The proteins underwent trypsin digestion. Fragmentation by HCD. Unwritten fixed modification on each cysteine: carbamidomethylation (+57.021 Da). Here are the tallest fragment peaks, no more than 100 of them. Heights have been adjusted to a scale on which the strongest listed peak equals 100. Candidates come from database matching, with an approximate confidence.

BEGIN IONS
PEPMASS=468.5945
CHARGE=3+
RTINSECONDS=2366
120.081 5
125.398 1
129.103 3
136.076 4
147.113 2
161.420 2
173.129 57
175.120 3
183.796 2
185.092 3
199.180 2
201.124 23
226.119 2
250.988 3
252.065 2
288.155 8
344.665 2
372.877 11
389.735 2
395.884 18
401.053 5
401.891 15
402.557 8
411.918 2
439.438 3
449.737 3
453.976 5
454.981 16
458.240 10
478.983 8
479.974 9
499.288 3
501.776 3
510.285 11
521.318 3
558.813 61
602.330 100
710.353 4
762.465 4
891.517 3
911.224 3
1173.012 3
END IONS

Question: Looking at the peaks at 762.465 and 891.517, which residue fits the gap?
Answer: Observed 129.052, residue mass 129.043, matched to glutamate (E).

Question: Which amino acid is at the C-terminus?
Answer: Arginine, written R.

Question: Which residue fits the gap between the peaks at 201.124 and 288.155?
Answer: The distance between the peaks is 87.031, which fits the residue mass of serine (S), 87.032.

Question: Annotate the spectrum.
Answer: y1 +R 175.120, y4 +AFK 521.318, y6 +LQ 762.465, y7 +E 891.517, y8++ +Q 510.285, y9++ +P 558.813, y9+++ 372.877, y10++ +S 602.330, y10+++ 401.891, b2 +SL 201.124, b3 +S 288.155, y8-NH3++ 501.776, a2 173.129, internal SP 185.092, internal PQ 226.119, immonium F 120.081

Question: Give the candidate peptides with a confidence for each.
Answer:
1) SLSPQELQAFKR [very strong]